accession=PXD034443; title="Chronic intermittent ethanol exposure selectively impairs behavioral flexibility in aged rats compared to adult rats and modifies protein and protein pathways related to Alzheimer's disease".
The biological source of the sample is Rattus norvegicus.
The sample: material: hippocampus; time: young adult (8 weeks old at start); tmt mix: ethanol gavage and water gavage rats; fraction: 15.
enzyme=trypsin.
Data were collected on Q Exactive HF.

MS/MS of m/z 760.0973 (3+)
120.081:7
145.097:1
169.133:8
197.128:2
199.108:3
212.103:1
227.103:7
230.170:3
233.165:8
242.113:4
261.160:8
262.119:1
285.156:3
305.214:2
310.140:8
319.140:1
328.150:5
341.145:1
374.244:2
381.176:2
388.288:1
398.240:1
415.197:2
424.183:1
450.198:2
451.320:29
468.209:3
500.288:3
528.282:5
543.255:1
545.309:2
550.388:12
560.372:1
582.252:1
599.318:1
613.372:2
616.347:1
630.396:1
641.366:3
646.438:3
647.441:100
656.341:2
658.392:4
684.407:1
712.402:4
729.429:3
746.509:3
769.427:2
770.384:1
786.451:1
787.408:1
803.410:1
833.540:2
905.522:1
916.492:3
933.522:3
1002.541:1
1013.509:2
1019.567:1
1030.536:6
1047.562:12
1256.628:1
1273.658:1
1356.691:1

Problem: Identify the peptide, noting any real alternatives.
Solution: FLLGNLAGFNPETASVPVK(tmtpro) [very strong, 99%]

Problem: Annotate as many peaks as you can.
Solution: 451.32: y1, 550.39: y2, 647.44: y3, 746.51: y4, 833.54: y5, 261.16: b2, 374.24: b3, 545.31: b5, 658.39: b6, 729.43: b7, 786.45: b8, 933.52: b9, 1047.56: b10, 1273.66: b12, 528.28: b5-NH3, 641.37: b6-NH3, 712.40: b7-NH3, 769.43: b8-NH3, 916.49: b9-NH3, 1030.54: b10-NH3, 1256.63: b12-NH3, 1356.69: b13-H2O, 233.17: a2, 630.40: a6, 905.52: a9, 1019.57: a10, 169.13: VP-CO internal, 197.13: VP internal, 199.11: PE-CO internal, 212.10: NP internal, 227.10: PE internal, 262.12: FN internal, 285.16: LGN internal, 310.14: PET-H2O internal, 319.14: GFN internal, 328.15: PET internal, 341.15: NPE internal, 398.24: LLGN internal, 120.08: immonium F, 305.21: tag ion